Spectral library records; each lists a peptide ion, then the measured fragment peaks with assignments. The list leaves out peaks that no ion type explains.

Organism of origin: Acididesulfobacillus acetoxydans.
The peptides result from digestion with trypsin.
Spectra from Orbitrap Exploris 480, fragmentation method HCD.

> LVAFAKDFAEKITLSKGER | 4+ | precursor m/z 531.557
120.081,34 imm. F;175.120,29 y1;185.166,75 a2;213.161,20 b2;361.188,18 y3
452.272,12 y8++;564.988,18 y15+++;576.316,34 y5;614.009,17 y16+++;637.686,100 y17+++
650.366,26 b18+++;670.709,17 y18+++;671.043,23 y18+++ isotope;689.405,16 y6;747.406,29 y13++
790.448,46 y7;846.972,21 y15++;847.474,24 y15++ isotope;892.501,14 b8;903.530,17 y8
Confidence in the match: 99%

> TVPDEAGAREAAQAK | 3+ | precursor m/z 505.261
101.071,10 imm. Q;129.103,30 y1-H2O;130.087,6 y1-NH3;147.113,13 y1;173.129,84 a2
185.093,4 internal PD-CO;201.125,19 b2;213.088,11 internal PD;218.151,9 y2;329.184,3 y3-NH3
342.134,5 internal PDE;438.555,51 y13+++;451.247,4 y9++;486.767,10 y10++;551.290,31 y11++
608.802,36 y12++;648.818,5 b13++;657.329,100 y13++;844.458,3 y8;901.494,3 y9
972.530,3 y10;1216.593,4 y12
Confidence in the match: 99%

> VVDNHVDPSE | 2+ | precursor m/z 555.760
102.056,14 imm. E;110.072,88 imm. H;130.051,11 y1-H2O;148.061,61 y1;171.150,100 a2
199.146,26 b2;217.085,13 y2-H2O;235.093,30 y2;314.137,6 y3-H2O;332.146,43 y3
352.166,14 internal HVD;447.182,11 y4;537.283,18 a5;565.280,38 b5;664.353,18 b6
762.359,11 b7-NH3;779.372,84 b7;912.387,23 y8;963.477,7 b9;1011.465,17 y9
Confidence in the match: 99%